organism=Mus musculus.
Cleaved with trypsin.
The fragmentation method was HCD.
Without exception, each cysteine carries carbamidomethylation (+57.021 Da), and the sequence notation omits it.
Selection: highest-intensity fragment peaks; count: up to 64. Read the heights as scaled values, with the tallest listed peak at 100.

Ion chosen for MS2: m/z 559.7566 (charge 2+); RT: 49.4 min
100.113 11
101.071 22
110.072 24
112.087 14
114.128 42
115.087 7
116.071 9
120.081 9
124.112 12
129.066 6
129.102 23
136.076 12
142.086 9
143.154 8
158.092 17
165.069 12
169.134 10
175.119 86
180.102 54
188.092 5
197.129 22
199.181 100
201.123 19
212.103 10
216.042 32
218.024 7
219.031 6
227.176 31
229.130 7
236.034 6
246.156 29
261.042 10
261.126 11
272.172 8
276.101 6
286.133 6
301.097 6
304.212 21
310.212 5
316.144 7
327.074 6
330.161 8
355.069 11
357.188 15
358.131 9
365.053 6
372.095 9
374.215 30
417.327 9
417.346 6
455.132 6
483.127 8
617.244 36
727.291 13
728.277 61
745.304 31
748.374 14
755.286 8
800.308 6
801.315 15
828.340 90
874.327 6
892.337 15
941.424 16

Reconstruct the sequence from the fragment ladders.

The precursor is at m/z 559.7566, its charge is 2+, and its neutral mass is 1117.499 Da.

Series: y; read from: C-terminus; start: water plus a proton (19.018):
y1 175.119: +156.101 = R
y2 246.156: +71.037 = A
y(n) 617.244: +371.088 = an open gap
y(n) 892.337: +275.093 = tentatively M(+15.99) + Q, order unknown
The gap from the last y ion to the whole peptide (MH+) is 226.17, which corresponds to a gap consistent with L/I + L/I

b series, read from the N-terminus, beginning at a proton (1.007):
b2 227.176: +226.169 = a gap consistent with L/I + L/I
b3 374.215: +147.039 = M(+15.99)
b(n) 745.304: +371.089 = an open gap
From the last b ion up to MH+ less water: 355.19 = an open gap

Across the two ladders, b 374.215 to the complement of y 617.244: 128.05 = Q
Across the two ladders, b 745.304 to the complement of y 617.244: 243.03 = Y(+79.97)
Across the two ladders, b 745.304 to the complement of y 246.156: 128.05 = Q

Result: <gap 226.169>M(ox)QY(ph)QAR, incomplete where a mass is shown.

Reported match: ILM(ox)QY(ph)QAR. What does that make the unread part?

226.169: IL, 226.168 by calculation
Total: 1117.499 Da calculated, 1117.499 Da from the precursor.

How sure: near certain
Annotation:
ion	m/z
imm. Q	101.071
imm. R-NH3	112.087
imm. Y	136.076
y1-NH3	158.092
y1	175.119
a2	199.181
imm. Y(ph)	216.042
b2	227.176
y2-NH3	229.130
y2	246.156
int(LM(ox))	261.126
int(M(ox)Q)	276.101
b3-CH4SO	310.212
y3-NH3	357.188
int(QY(ph))	372.095
b3	374.215
y4	617.244
b5-H2O	727.291
b5-NH3	728.277
b5	745.304
y6-CH4SO	828.340
y6	892.337
y7-CH4SO	941.424